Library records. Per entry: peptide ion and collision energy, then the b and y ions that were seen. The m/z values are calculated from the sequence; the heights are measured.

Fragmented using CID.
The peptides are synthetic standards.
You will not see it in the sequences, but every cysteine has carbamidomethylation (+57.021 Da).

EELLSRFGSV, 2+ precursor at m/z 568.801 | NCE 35
<peaks>
652.341 / 100 <y6>
765.425 / 30 <y7>
510.261 / 24 <b9++>
409.208 / 22 <y4>
878.509 / 19 <y8>
439.758 / 17 <y8++>
728.394 / 15 <b6>
485.261 / 13 <b4>
372.177 / 12 <b3>
466.745 / 10 <b8++>
259.092 / 9 <b2>
262.140 / 7 <y3>
383.216 / 7 <y7++>
205.118 / 6 <y2>
326.674 / 6 <y6++>
875.462 / 6 <b7>
504.280 / 5 <y9++>
438.235 / 4 <b7++>
932.484 / 4 <b8>
565.309 / 3 <y5>
1019.516 / 1 <b9>
</peaks>

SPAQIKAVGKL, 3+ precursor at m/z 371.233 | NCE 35
<peaks>
464.303 / 100 <y9++>
512.829 / 47 <y10++>
487.324 / 10 <y5>
185.092 / 8 <b2>
428.784 / 6 <y8++>
490.798 / 6 <b10++>
317.218 / 5 <y3>
384.188 / 3 <b4>
416.287 / 3 <y4>
497.272 / 3 <b5>
132.102 / 2 <y1>
244.166 / 2 <y5++>
256.129 / 2 <b3>
308.213 / 2 <y6++>
313.187 / 2 <b6++>
348.706 / 2 <b7++>
615.419 / 1 <y6>
625.367 / 1 <b6>
728.503 / 1 <y7>
</peaks>

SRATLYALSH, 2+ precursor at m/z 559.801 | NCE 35
<peaks>
963.526 / 100 <b9>
876.494 / 85 <b8>
763.410 / 34 <b7>
243.109 / 28 <y2>
692.373 / 24 <b6>
482.267 / 22 <b9++>
516.285 / 21 <y9++>
529.309 / 19 <b5>
703.377 / 17 <y6>
427.230 / 14 <y4>
590.293 / 9 <y5>
875.462 / 9 <y8>
356.193 / 8 <y3>
382.208 / 8 <b7++>
438.751 / 6 <b8++>
804.425 / 6 <y7>
244.140 / 5 <b2>
416.225 / 4 <b4>
315.178 / 2 <b3>
346.690 / 2 <b6++>
352.192 / 2 <y6++>
438.235 / 2 <y8++>
402.716 / 1 <y7++>
</peaks>

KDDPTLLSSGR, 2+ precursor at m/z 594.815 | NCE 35
<peaks>
830.473 / 100 <y8>
359.156 / 39 <b3>
1060.527 / 24 <y10>
945.500 / 19 <y9>
519.289 / 12 <y5>
406.204 / 11 <y4>
783.425 / 5 <b7>
632.373 / 4 <y6>
670.341 / 4 <b6>
244.129 / 3 <b2>
733.420 / 3 <y7>
319.172 / 2 <y3>
415.740 / 2 <y8++>
870.457 / 1 <b8>
</peaks>

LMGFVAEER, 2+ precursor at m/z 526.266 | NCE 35
<peaks>
807.400 / 100 <y7>
603.310 / 33 <y5>
504.241 / 31 <y4>
245.132 / 17 <b2>
449.222 / 11 <b4>
548.290 / 10 <b5>
433.204 / 7 <y3>
469.724 / 7 <y8++>
750.378 / 7 <y6>
304.162 / 6 <y2>
302.153 / 5 <b3>
938.440 / 5 <y8>
619.327 / 4 <b6>
748.370 / 3 <b7>
404.203 / 2 <y7++>
877.412 / 1 <b8>
</peaks>

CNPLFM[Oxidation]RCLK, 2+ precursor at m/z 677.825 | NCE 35
<peaks>
540.788 / 100 <y8++>
1080.569 / 42 <y8>
632.286 / 28 <b5>
870.432 / 26 <y6>
275.081 / 21 <b2>
1208.537 / 18 <b9>
604.772 / 16 <b9++>
468.215 / 15 <b7++>
576.329 / 15 <y4>
723.364 / 14 <y5>
485.218 / 13 <b4>
548.230 / 13 <b8++>
597.810 / 10 <y9++>
372.134 / 9 <b3>
935.423 / 7 <b7>
983.516 / 7 <y7>
1095.453 / 5 <b8>
260.197 / 4 <y2>
420.228 / 4 <y3>
435.720 / 4 <y6++>
779.321 / 4 <b6>
492.262 / 3 <y7++>
362.186 / 1 <y5++>
</peaks>